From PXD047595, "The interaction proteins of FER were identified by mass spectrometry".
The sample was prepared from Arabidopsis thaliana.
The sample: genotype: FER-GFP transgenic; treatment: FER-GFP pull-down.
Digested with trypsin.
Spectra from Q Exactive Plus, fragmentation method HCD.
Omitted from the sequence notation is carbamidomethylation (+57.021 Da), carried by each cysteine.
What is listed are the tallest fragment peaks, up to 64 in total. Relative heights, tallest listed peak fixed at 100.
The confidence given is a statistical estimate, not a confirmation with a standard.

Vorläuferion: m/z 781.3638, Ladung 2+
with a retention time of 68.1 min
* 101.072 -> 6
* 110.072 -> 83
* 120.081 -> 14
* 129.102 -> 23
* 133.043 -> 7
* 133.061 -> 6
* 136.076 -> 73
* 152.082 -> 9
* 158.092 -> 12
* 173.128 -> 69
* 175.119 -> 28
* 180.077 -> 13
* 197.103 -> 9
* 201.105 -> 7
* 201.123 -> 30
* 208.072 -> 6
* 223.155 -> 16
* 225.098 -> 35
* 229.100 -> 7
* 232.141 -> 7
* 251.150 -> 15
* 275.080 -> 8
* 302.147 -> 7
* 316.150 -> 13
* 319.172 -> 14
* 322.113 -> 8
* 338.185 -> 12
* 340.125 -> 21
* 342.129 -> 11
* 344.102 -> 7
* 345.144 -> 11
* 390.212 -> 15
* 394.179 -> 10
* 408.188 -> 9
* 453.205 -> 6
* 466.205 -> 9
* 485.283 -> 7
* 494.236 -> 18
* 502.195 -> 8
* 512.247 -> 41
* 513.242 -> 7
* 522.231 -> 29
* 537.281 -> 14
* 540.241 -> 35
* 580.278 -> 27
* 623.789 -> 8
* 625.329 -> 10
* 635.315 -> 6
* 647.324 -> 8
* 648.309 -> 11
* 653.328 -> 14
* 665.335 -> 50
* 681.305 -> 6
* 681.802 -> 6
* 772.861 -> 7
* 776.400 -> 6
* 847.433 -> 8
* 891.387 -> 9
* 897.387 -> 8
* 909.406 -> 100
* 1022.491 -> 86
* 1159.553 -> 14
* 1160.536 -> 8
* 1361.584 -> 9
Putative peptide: SLDSHIEDQFASGR
ID confidence: 0.99
Modifications: none
Formula: C65H100N20O25
Monoisotopic mass: 1560.7168 Da
Precursor error: -2.4 ppm
Bond coverage: 11 of 13
Measured neutral mass: 1560.713 Da
Residues the ladder does not order: S1-L2, E7-D8
Assignments:
* 101.072 -> 6 = Q immonium
* 110.072 -> 83 = H immonium
* 120.081 -> 14 = F immonium
* 129.102 -> 23 = ?
* 133.043 -> 7 = ?
* 133.061 -> 6 = ?
* 136.076 -> 73 = ?
* 152.082 -> 9 = ?
* 158.092 -> 12 = y1-NH3
* 173.128 -> 69 = a2
* 175.119 -> 28 = y1
* 180.077 -> 13 = ?
* 197.103 -> 9 = int SH-CO
* 201.105 -> 7 = ?
* 201.123 -> 30 = b2
* 208.072 -> 6 = ?
* 223.155 -> 16 = int HI-CO
* 225.098 -> 35 = int SH
* 229.100 -> 7 = ?
* 232.141 -> 7 = y2
* 251.150 -> 15 = int HI
* 275.080 -> 8 = ?
* 302.147 -> 7 = y3-NH3
* 316.150 -> 13 = b3
* 319.172 -> 14 = y3
* 322.113 -> 8 = int DSH-H2O
* 338.185 -> 12 = int SHI
* 340.125 -> 21 = int DSH
* 342.129 -> 11 = ?
* 344.102 -> 7 = ?
* 345.144 -> 11 = ?
* 390.212 -> 15 = y4
* 394.179 -> 10 = ?
* 408.188 -> 9 = ?
* 453.205 -> 6 = int LDSH
* 466.205 -> 9 = ?
* 485.283 -> 7 = ?
* 494.236 -> 18 = ?
* 502.195 -> 8 = ?
* 512.247 -> 41 = a5
* 513.242 -> 7 = ?
* 522.231 -> 29 = b5-H2O
* 537.281 -> 14 = y5
* 540.241 -> 35 = b5
* 580.278 -> 27 = y10++
* 623.789 -> 8 = y11++
* 625.329 -> 10 = a6
* 635.315 -> 6 = b6-H2O
* 647.324 -> 8 = y6-H2O
* 648.309 -> 11 = y6-NH3
* 653.328 -> 14 = b6
* 665.335 -> 50 = y6
* 681.305 -> 6 = y12++
* 681.802 -> 6 = y12++ iso1
* 772.861 -> 7 = ?
* 776.400 -> 6 = ?
* 847.433 -> 8 = ?
* 891.387 -> 9 = y8-H2O
* 897.387 -> 8 = b8
* 909.406 -> 100 = y8
* 1022.491 -> 86 = y9
* 1159.553 -> 14 = y10
* 1160.536 -> 8 = ?
* 1361.584 -> 9 = ?